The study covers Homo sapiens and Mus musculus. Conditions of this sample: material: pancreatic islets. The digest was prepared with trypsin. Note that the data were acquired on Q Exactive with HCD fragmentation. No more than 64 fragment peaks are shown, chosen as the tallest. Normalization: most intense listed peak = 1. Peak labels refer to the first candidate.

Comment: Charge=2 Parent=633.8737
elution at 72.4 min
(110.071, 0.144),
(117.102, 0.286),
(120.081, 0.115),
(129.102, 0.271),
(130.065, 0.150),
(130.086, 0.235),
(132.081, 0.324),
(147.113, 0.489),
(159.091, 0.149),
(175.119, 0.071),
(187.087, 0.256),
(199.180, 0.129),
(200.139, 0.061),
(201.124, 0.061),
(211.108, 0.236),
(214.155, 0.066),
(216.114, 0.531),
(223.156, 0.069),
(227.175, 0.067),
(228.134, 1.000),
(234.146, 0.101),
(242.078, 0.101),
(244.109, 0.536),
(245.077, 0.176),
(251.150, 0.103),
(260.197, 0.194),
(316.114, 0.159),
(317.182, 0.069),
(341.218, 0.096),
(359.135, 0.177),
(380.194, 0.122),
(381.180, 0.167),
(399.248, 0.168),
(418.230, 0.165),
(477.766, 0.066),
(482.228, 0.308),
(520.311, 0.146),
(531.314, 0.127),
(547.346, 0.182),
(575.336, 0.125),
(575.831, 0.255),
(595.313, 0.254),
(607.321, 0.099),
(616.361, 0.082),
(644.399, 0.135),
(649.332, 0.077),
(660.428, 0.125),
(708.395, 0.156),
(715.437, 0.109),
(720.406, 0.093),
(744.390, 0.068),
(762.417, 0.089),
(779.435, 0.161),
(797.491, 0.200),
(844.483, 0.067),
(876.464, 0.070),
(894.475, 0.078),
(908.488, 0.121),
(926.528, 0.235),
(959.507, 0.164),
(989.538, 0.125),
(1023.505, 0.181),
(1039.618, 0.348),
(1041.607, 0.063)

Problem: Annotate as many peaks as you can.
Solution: y1 (147.11); y2 (260.20); y5 (547.35); y6 (660.43); y7 (797.49); y7^2 (399.25); y8 (926.53); y9 (1039.62); y9^2 (520.31); b2 (228.13); b3 (341.22); b5 (607.32); b6 (720.41); b8 (894.48); y1-H2O (129.10); y1-NH3 (130.09); y10-H2O^2 (575.34); y10-NH3^2 (575.83); b2-NH3 (211.11); b8-H2O (876.46); b9-H2O (989.54); a2 (200.14); LI-CO internal (199.18); IS internal (201.12); HI-CO internal (223.16); LI internal (227.18); HI internal (251.15); IEH internal (380.19); H immonium (110.07)

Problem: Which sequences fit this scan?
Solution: VQIEHISSLIK, confident